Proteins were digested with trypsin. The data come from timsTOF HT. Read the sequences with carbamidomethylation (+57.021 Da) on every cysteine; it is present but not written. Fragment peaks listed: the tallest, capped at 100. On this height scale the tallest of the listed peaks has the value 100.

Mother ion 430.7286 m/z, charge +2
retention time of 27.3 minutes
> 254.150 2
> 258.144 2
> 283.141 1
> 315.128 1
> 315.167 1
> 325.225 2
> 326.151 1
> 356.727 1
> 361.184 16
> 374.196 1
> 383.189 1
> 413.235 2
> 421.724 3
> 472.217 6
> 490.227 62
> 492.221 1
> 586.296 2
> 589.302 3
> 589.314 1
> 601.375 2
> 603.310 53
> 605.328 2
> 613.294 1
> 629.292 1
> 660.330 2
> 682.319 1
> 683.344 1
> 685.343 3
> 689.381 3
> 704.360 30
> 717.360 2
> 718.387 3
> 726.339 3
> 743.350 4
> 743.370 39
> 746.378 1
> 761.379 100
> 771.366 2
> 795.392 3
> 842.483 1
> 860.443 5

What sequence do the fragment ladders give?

The precursor, m/z 430.7286 with charge state 2+, has neutral mass 859.443 Da.

In the y series, reading runs from the C-terminus and begins at water plus a proton (19.018):
y(n) 361.184: +342.166 = maybe R + W; order not shown
y(n) 490.227: +129.043 = E
y(n) 603.310: +113.083 = L/I
y(n) 704.360: +101.050 = T
y(n) 761.379: +57.019 = G
Beyond the last y ion, up to the whole peptide (MH+): 99.07 = V

What the steps support is VGTLE<gap 342.166>; they leave the rest open. Each L may be isoleucine.

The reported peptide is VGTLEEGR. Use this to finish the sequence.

The gap of 342.166 is EGR, calculated 342.165.
Total: 859.440 Da calculated, 859.443 Da from the precursor.

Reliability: 99%
Peaks accounted for:
361.184,y3 +EGR
490.227,y4 +E
603.310,y5 +L
704.360,y6 +T
761.379,y7 +G
258.144,b3 +VGT
472.217,y4-H2O
743.370,y7-H2O
421.724,p-H2O 2+
860.443,p